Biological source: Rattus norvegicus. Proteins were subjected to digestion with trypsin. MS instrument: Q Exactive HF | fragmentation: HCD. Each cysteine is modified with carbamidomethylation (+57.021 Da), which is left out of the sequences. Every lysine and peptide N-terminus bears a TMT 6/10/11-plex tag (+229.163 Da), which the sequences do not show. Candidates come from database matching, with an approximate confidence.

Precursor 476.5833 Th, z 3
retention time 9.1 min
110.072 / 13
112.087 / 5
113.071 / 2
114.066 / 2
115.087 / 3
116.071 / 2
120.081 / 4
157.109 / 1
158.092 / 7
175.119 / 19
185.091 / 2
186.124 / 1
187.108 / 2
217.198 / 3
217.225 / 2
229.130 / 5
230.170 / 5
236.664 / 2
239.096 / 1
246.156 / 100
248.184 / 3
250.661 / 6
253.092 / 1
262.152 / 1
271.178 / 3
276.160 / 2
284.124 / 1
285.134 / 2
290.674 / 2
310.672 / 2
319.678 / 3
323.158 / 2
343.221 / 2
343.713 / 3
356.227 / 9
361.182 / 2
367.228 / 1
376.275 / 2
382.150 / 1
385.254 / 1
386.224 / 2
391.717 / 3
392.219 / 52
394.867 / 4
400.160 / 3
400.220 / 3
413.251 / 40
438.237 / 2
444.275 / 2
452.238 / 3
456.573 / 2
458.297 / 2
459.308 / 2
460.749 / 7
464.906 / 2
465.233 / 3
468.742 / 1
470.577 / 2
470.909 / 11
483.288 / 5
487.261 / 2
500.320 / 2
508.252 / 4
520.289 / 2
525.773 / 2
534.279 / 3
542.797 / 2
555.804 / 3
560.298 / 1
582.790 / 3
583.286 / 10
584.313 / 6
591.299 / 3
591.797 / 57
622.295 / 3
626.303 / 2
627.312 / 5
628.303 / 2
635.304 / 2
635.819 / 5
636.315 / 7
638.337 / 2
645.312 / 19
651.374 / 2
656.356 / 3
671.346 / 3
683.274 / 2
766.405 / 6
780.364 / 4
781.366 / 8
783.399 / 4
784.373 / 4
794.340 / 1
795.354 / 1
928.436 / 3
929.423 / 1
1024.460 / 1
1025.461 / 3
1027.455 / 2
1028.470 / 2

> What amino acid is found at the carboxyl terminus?
Arginine, written R.

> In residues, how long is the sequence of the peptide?
10 residues in total.

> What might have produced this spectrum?
NRPADHFDAR (99%)

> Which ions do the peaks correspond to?
110.07 is H immonium; 112.09 is R-NH3 immonium; 120.08 is F immonium; 157.11 is y1-H2O; 158.09 is y1-NH3; 175.12 is y1; 229.13 is y2-NH3; 230.17 is tag ion; 246.16 is y2; 250.66 is b2^2+; 253.09 is internal-DH; 284.12 is internal-PAD; 285.13 is internal-HF; 290.67 is b3-NH3^2+; 323.16 is y5^2+; 361.18 is y3; 392.22 is b5^2+; 400.16 is internal-DHF; 452.24 is b6-NH3^2+; 460.75 is b6^2+; 470.58 is prec-H2O^3+; 470.91 is prec-NH3^3+; 483.29 is b2-NH3; 500.32 is b2; 508.25 is y4; 525.77 is b7-NH3^2+; 534.28 is b7^2+; 582.79 is b8-H2O^2+; 583.29 is b8-NH3^2+; 591.80 is b8^2+; 627.31 is b9^2+; 645.31 is y5; 651.37 is b4-NH3; 683.27 is internal-PADHFD; 766.41 is b5-NH3; 928.44 is y8

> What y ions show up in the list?
y1, y2, y3, y4, y5 and y8.